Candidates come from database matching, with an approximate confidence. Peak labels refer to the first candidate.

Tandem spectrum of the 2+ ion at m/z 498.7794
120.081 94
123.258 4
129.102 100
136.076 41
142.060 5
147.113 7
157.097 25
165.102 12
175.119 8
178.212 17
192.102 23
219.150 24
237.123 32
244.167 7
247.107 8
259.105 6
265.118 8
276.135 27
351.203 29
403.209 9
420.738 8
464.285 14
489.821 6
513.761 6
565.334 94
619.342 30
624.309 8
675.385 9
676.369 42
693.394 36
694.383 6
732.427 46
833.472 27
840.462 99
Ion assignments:
ion	m/z
immonium F	120.081
a2	129.102
y1	147.113
b2	157.097
FQ internal	276.135
y3	351.203
y7++	420.738
y4	464.285
y5	565.334
y6-H2O	675.385
y6-NH3	676.369
y6	693.394
y7	840.462
Best hit: GVFQTLGFK 0.99
Modifications: none | Share of listed intensity explained: 64% | Order not fixed by the main ion series: G1-V2, G7-F8

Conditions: Species in the dataset: Spodoptera frugiperda and Trichoplusia ni. Experimental condition: strain: High Five; material: cells; extract: tryptic peptides, high pH reversed-phase prefractionated; method: MaxQuant Andromeda peak list, HCD FTMS. Proteins were cut into peptides with trypsin. Where isotope peaks gave a fragment's charge, it was converted to its singly charged m/z.